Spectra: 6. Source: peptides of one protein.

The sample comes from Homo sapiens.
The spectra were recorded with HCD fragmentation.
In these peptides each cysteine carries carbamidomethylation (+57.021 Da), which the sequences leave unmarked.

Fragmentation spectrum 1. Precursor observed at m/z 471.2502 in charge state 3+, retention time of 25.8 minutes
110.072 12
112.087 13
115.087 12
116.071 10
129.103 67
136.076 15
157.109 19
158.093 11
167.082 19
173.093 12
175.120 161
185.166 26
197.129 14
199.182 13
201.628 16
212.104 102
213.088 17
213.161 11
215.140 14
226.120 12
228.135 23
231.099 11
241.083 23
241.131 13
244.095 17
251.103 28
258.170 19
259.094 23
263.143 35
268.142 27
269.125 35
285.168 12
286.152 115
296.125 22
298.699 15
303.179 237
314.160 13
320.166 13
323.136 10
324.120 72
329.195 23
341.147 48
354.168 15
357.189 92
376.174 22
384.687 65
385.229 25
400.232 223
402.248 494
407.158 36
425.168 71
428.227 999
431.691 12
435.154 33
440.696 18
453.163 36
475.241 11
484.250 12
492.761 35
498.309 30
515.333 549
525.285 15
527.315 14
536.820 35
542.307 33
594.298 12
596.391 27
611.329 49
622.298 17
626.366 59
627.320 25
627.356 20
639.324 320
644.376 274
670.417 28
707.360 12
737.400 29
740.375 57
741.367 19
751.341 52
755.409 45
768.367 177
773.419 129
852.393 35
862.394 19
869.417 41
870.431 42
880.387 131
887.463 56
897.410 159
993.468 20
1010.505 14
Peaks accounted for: {"b4+": 428.227, "y4+": 515.333, "y3+": 402.248, "b6+": 639.324, "y5+": 644.376, "y2+": 303.179, "a4+": 400.232, "b7+": 768.367, "y1+": 175.120, "b8+": 897.410, "b8-NH3+": 880.387, "y6+": 773.419, "b2+": 286.152, "internal PN": 212.104, "b3+": 357.189, "b7++": 384.687, "y5-H2O+": 626.366, "a7+": 740.375, "y7+": 887.463, "b7-NH3+": 751.341, "a6+": 611.329, "internal PNE": 341.147, "y6-H2O+": 755.409, "y7-NH3+": 870.431, "a8+": 869.417, "b2-NH3+": 269.125, "b5++": 263.143, "y8++": 492.761, "y4-NH3+": 498.309, "b2-H2O+": 268.142, "internal LV-CO": 185.166, "internal VQ": 228.135, "internal EE-H2O": 241.083, "a3+": 329.195, "internal EE": 259.094, "b7-NH3++": 376.174, "b9-NH3+": 993.468, "y1-H2O+": 157.109, "y4++": 258.170, "b8-NH3++": 440.696, "b6-NH3+": 622.298, "internal NE": 244.095, "y3++": 201.628, "b5+": 525.285, "b6++": 320.166, "imm. R-NH3": 112.087, "y8-NH3++": 484.250, "y2-H2O+": 285.168, "y1-NH3+": 158.093, "internal EE-CO": 231.099, "internal LV": 213.161, "internal PNE-H2O": 323.136}
Sequence: REAAPNEELVQR
Match confidence: very high

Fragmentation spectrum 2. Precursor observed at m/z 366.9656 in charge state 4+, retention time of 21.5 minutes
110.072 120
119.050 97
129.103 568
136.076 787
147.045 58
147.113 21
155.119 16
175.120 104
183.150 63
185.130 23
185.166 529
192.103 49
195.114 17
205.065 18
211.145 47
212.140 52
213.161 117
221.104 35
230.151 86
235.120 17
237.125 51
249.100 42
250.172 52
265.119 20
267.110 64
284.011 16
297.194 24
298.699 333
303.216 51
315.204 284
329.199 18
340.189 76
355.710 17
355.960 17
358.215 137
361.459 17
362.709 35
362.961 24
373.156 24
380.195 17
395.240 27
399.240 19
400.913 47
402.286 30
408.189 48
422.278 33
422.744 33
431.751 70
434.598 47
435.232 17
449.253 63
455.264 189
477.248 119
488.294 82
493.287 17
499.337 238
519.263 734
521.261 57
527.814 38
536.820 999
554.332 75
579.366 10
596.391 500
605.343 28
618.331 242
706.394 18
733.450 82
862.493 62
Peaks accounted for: {"y9++": 536.820, "imm. Y": 136.076, "y5+": 596.391, "y5++": 298.699, "y4+": 499.337, "y9+++": 358.215, "imm. H": 110.072, "internal PLEH": 477.248, "y1+": 175.120, "internal TK": 230.151, "y8++": 488.294, "y6+": 733.450, "internal PLE": 340.189, "y7++": 431.751, "internal EH": 267.110, "internal PL-CO": 183.150, "y7+": 862.493, "y4++": 250.172, "internal TK-H2O": 212.140, "y2+": 303.216, "a2+": 237.125, "y11+++": 434.598, "y10+++": 400.913, "internal PL": 211.145, "internal EH-H2O": 249.100, "y9-H2O++": 527.814, "p-NH3++++": 362.709, "y7-H2O++": 422.744, "internal PPVK": 422.278, "y3+": 402.286, "p-NH3++++ M+1": 362.961, "b2+": 265.119, "internal LEH": 380.195, "internal HP": 235.120, "internal PP": 195.114, "b7++": 435.232, "y5-NH3+": 579.366}
Sequence: YTKPLEHPPVKR
Match confidence: very high

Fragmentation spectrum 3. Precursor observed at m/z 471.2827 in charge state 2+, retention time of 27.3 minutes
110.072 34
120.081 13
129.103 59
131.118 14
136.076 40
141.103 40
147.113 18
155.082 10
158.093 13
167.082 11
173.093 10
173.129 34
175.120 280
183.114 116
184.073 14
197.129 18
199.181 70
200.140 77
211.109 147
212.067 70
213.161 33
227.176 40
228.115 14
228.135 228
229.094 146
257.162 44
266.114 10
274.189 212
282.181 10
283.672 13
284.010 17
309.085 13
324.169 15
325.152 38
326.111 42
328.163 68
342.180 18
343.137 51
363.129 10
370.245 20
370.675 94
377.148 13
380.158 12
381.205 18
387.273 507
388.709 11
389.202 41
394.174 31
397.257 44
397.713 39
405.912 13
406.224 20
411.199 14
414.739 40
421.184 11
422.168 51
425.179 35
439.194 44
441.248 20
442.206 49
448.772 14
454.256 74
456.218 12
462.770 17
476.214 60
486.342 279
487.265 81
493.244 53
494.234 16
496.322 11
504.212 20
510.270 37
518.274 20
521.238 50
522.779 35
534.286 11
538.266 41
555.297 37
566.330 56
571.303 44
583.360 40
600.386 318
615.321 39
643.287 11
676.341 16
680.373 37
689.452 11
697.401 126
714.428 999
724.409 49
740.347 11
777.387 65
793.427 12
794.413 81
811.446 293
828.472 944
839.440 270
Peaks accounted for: {"y6+": 714.428, "y7+": 828.472, "y3+": 387.273, "y5+": 600.386, "y7-NH3+": 811.446, "y1+": 175.120, "y4+": 486.342, "b2+": 228.135, "y2+": 274.189, "b2-NH3+": 211.109, "internal NN": 229.094, "y6-NH3+": 697.401, "a2+": 200.140, "internal NNV": 328.163, "internal NNN": 343.137, "internal NNNV": 442.206, "y2-NH3+": 257.162, "b4-NH3+": 439.194, "b5-NH3+": 538.266, "y5-NH3+": 583.360, "y7++": 414.739, "b3-NH3+": 325.152, "internal VI": 213.161, "y3-NH3+": 370.245, "internal NNVI": 441.248, "y7-NH3++": 406.224, "b3+": 342.180, "p-NH3++": 462.770, "b3-H2O+": 324.169, "y1-NH3+": 158.093, "b4+": 456.218}
Sequence: INNNVIVR
Match confidence: very high

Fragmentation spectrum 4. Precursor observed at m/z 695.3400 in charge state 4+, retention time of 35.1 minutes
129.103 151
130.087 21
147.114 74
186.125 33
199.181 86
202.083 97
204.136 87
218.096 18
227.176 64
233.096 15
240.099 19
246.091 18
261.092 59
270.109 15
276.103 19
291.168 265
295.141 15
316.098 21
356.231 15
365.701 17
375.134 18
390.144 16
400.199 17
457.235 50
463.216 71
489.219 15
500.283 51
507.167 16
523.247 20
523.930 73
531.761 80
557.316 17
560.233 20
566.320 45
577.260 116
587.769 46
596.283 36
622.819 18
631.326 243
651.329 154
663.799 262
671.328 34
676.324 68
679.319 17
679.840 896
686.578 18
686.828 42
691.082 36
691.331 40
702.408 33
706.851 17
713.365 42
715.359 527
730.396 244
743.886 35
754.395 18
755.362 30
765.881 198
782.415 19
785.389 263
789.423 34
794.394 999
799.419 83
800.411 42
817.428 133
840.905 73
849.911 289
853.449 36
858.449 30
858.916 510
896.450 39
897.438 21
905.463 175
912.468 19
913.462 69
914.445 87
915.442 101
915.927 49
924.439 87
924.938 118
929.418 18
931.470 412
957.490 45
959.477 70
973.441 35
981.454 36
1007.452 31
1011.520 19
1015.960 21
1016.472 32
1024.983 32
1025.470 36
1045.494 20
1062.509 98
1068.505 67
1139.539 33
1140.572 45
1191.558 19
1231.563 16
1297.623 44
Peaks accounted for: {"y17++": 794.394, "y14++": 679.840, "y15++": 715.359, "y18++": 858.916, "b9+": 931.470, "y18-H2O++": 849.911, "y3+": 291.168, "y17-H2O++": 785.389, "b7+": 730.396, "b6+": 631.326, "y16++": 765.881, "y13++": 651.329, "y1-H2O+": 129.103, "b8+": 817.428, "y19++ M+1": 924.938, "y6+": 577.260, "b9-NH3+ M+1": 915.442, "b10+": 1062.509, "internal NS": 202.083, "b9-NH3+": 914.445, "y19++": 924.439, "y2+": 204.136, "b8-H2O+": 799.419, "b10++": 531.761, "y1+": 147.114, "y5+": 463.216, "y10+": 959.477, "b9-H2O+": 913.462, "y7+": 676.324, "internal ME": 261.092, "b5+": 500.283, "b9-H2O++": 457.235, "y19-NH3++": 915.927, "b11-NH3++": 587.769, "b7-NH3+": 713.365, "p-NH3++++ M+1": 691.331, "p-NH3++++": 691.082, "y20++": 981.454, "b11++": 596.283, "y14-NH3++": 671.328, "y2-H2O+": 186.125, "y21++": 1024.983, "y1-NH3+": 130.087, "y21-H2O++": 1015.960, "b10-NH3+": 1045.494, "b10-NH3++": 523.247, "y6-NH3+": 560.233, "b11+": 1191.558, "internal SGM": 276.103, "y12++": 622.819, "internal NM": 246.091, "internal NM-CO": 218.096, "internal NME": 375.134, "y15-NH3++": 706.851, "b7++": 365.701, "internal GGER": 400.199, "internal NSGM": 390.144, "b3+": 356.231, "internal ME-CO": 233.096}
Sequence: KLNSGMVSNMEGTAGGERPSVVNGDSGK
Match confidence: very high

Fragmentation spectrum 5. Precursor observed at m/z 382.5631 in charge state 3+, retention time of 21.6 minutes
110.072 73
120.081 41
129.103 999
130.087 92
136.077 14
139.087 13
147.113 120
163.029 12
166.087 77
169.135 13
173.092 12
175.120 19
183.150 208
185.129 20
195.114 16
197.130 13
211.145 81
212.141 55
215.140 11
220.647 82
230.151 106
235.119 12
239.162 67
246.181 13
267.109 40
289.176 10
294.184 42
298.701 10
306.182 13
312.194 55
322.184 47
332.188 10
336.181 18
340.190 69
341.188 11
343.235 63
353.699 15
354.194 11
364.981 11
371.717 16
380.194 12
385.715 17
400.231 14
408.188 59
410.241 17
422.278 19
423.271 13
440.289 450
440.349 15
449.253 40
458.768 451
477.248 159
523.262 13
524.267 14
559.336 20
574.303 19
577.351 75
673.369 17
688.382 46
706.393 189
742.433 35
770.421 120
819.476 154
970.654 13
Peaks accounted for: {"y1-H2O+": 129.103, "y8++": 458.768, "b4+": 440.289, "internal PL-CO": 183.150, "b6+": 706.393, "internal PLEH": 477.248, "y7+": 819.476, "y1+": 147.113, "b2+": 230.151, "y1-NH3+": 130.087, "b4++": 220.647, "internal PL": 211.145, "y5+": 577.351, "imm. H": 110.072, "internal PLE": 340.190, "y3+": 343.235, "b2-H2O+": 212.141, "b6-H2O+": 688.382, "internal PPV": 294.184, "internal EH": 267.109, "b4-H2O+": 422.278, "internal PLEHP": 574.303, "y7++": 410.241, "internal PP": 195.114, "b6++": 353.699, "y2+": 246.181, "y8+++": 306.182, "internal PV-CO": 169.135, "internal PV": 197.130, "internal HP": 235.119, "internal LEH": 380.194, "y5++": 289.176}
Sequence: TKPLEHPPVK
Match confidence: very high

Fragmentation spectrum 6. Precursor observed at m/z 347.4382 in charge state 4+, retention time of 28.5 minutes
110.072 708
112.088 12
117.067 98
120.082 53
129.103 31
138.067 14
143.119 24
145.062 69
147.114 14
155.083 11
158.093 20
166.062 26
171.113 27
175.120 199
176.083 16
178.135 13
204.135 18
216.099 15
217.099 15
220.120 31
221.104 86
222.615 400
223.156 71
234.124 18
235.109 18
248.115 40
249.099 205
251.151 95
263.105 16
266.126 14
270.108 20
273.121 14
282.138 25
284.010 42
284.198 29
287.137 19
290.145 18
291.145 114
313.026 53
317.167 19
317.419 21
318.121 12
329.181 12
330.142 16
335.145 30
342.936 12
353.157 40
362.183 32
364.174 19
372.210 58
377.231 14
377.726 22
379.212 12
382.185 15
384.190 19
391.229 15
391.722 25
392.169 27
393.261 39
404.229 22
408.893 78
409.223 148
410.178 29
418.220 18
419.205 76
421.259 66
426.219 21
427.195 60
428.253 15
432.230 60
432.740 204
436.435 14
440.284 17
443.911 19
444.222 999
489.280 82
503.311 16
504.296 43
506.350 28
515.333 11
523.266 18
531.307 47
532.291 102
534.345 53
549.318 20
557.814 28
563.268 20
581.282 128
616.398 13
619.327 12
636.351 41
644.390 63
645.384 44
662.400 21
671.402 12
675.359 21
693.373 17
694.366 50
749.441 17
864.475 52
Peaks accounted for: {"y4+": 444.222, "imm. H": 110.072, "y4++": 222.615, "y8++": 432.740, "y1+": 175.120, "y5+": 581.282, "y5++": 291.145, "a2+": 117.067, "internal HI": 251.151, "y9++": 489.280, "internal HI-CO": 223.156, "b2+": 145.062, "internal HIGL": 421.259, "y4-NH3+": 427.195, "y10+++": 372.210, "y8+": 864.475, "y6+": 694.366, "internal SQH": 353.157, "internal SQH-H2O": 335.145, "internal IGL": 284.198, "b4+": 410.178, "y10++": 557.814, "internal IG": 171.113, "b4-H2O+": 392.169, "y5-H2O++": 282.138, "internal IG-CO": 143.119, "y7++": 404.229, "b7-H2O+": 675.359, "internal PGD": 270.108, "y1-NH3+": 158.093, "y12+++": 443.911, "b5+": 523.266, "y2+": 290.145, "b7+": 693.373, "y3-NH3+": 330.142, "a4+": 382.185, "internal SQ": 216.099, "internal QH": 266.126, "b3+": 273.121, "imm. R-NH3": 112.088, "internal QHI": 379.212, "p-H2O++++": 342.936, "internal PG": 155.083}
Sequence: GSQHIGLLHPGDR
Match confidence: very high

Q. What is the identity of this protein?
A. tRNA-splicing endonuclease subunit Sen2 (TSEN2, Q8NCE0).

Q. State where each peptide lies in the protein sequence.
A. INNNVIVR (45-52), YTKPLEHPPVKR (132-143), TKPLEHPPVK (133-142), KLNSGMVSNMEGTAGGERPSVVNGDSGK (152-179), GSQHIGLLHPGDR (239-251), REAAPNEELVQR (270-281).

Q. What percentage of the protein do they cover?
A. Of the 465 residues in the protein, the peptides cover 73, or 16%.